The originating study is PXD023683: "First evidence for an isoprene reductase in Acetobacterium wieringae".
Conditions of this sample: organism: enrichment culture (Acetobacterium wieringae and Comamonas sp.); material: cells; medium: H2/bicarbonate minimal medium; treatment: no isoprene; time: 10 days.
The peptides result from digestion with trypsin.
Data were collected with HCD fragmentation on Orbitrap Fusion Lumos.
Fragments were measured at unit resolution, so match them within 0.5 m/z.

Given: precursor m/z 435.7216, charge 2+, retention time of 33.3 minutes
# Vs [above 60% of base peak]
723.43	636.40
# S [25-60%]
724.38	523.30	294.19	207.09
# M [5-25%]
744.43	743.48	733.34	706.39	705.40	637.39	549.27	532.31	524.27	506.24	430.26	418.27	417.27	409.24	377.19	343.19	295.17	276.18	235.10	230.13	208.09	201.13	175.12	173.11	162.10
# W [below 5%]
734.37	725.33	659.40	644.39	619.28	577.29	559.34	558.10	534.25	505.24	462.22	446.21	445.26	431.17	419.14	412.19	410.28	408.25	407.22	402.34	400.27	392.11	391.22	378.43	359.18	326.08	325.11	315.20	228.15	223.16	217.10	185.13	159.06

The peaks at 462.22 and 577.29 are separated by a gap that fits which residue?
Between the peaks lies a gap of 115.07, matching aspartate (D), for which the residue mass is 115.03.

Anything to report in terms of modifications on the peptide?
No, none.

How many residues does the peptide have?
Peptide length = 7 residues.

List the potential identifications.
FSINDFK (99%)

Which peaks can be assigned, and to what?
a2 207.09 | b2-H2O 217.10 | b2 235.10 | y2-H2O 276.18 | y2 294.19 | y3-H2O 391.22 | y3 409.24 | y3 iso1 410.28 | b4-NH3 445.26 | b4 462.22 | y4-H2O 505.24 | y4-NH3 506.24 | y4 523.30 | y4 iso1 524.27 | a5 549.27 | b5-H2O 559.34 | b5 577.29 | y5 636.40 | y5 iso1 637.39 | y6-H2O 705.40 | y6 723.43

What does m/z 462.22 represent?
m/z 462.22 represents b4, namely the first 4 residues (FSIN), charge 1+.

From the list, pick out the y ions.
y2, y3, y4, y5 and y6.